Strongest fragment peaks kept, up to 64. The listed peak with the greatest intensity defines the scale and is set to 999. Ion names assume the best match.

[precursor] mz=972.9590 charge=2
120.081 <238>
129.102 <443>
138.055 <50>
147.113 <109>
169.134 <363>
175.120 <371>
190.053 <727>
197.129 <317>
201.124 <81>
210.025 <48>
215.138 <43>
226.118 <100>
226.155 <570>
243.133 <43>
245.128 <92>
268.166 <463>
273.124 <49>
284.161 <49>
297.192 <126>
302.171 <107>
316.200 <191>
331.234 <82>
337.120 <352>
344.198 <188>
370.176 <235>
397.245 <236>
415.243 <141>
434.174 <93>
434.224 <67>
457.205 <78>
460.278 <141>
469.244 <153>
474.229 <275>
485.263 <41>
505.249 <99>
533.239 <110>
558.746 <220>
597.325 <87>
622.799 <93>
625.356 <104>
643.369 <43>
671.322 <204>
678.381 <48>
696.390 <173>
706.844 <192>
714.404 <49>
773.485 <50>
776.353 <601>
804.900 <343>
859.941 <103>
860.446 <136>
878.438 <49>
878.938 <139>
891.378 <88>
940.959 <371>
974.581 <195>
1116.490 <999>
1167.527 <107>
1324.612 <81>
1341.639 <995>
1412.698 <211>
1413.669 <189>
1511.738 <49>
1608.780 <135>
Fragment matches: 1116.490 y10 | 1341.639 y12 | 190.053 b1 | 776.353 y7 | 226.155 int(PK) | 268.166 int(PVA) | 175.120 y1 | 940.959 p-CH4SO²⁺ | 169.134 int(PV-CO) | 337.120 b2 | 804.900 y15²⁺ | 197.129 int(PV) | 474.229 y4 | 120.081 imm(F) | 370.176 b3-CH4SO | 558.746 y10²⁺ | 671.322 y12²⁺ | 706.844 y13²⁺ | 344.198 int(FPV) | 469.244 b4-CH4SO | 1608.780 y15 | 297.192 int(APK) | 533.239 b4 | 226.118 int(PQ) | 505.249 a4 | 434.174 b3 | 622.799 y11²⁺ | 245.128 int(FP) | 891.378 y8 | 1324.612 y12-NH3 | 457.205 y4-NH3 | 878.438 y16²⁺ | 273.124 y2-NH3 | 1511.738 y14
First choice: (+42.01)-M(+15.99)FPVAPKPQDSSQPSDR
Est. probability: 0.99
Mods: acetylation on the N-terminus and oxidation on M1; Molecular formula: C83H129N23O29S; Theoretical neutral mass: 1943.9047 Da; Bonds covered: 11 of 16; From protein: Centrosomal protein of 70 kDa (CEP70, Q8NHQ1); Residues: 1-17; Taxon: Homo sapiens; Precursor neutral mass: 1943.903 Da

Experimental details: Sample species: Homo sapiens. Peptides were produced with trypsin as the protease. The peptide ions were fragmented by HCD.